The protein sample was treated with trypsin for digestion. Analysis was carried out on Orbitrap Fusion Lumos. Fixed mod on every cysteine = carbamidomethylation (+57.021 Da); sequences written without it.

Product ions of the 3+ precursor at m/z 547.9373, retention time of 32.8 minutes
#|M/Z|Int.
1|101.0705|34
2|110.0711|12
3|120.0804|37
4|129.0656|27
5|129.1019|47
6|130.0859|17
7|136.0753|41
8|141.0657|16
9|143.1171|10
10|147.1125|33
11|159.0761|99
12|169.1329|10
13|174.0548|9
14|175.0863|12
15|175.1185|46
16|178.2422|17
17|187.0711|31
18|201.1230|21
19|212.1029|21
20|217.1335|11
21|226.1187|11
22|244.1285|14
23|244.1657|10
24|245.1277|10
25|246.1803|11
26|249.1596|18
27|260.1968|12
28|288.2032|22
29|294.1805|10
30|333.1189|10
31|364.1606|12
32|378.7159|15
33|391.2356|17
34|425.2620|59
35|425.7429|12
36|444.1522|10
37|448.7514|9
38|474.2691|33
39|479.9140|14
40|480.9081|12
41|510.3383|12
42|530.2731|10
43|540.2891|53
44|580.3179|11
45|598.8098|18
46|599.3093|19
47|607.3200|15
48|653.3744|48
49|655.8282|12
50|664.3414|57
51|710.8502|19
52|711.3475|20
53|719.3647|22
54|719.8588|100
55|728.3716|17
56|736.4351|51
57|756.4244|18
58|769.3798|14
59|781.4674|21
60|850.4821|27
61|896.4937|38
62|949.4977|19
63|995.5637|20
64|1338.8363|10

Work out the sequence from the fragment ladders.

A precursor at m/z 547.9373 with charge 3+ means a neutral mass of 1640.790 Da.

y ladder from the C-terminus, baseline water + proton = 19.018:
y1 175.1185: +156.1007 = R
y2 288.2032: +113.0847 = L/I
y3 425.2620: +137.0588 = H
y4 540.2891: +115.0271 = D
y5 653.3744: +113.0853 = L/I
y6 781.4674: +128.0930 = K
y7 896.4937: +115.0263 = D
y8 995.5637: +99.0700 = V
Going from the last y ion to the whole peptide (MH+): 646.23 = a gap, left open

Combined: {646.23}VDKLDHLR. These steps give only the mass of each gap. Read L as L or I.

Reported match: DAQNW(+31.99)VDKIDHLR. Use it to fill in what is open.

646.23 = DAQNW(+31.99) (calculated 646.235)
Total: 1640.791 Da calculated, 1640.790 Da from the precursor.

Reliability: 0.90
Peak assignments: 101.0705: imm(Q), 110.0711: imm(H), 159.0761: a2, 175.1185: y1, 187.0711: b2, 244.1285: internal-DK, 288.2032: y2, 333.1189: internal-NW(+31.99), 391.2356: y6 2+, 425.2620: y3, 448.7514: y7 2+, 540.2891: y4, 598.8098: y9-NH3 2+, 599.3093: y9-NH3 2+ M+1, 607.3200: y9 2+, 653.3744: y5, 655.8282: y10-NH3 2+, 664.3414: y10 2+, 719.3647: y11-H2O 2+, 719.8588: y11-NH3 2+, 728.3716: y11 2+, 781.4674: y6, 896.4937: y7, 995.5637: y8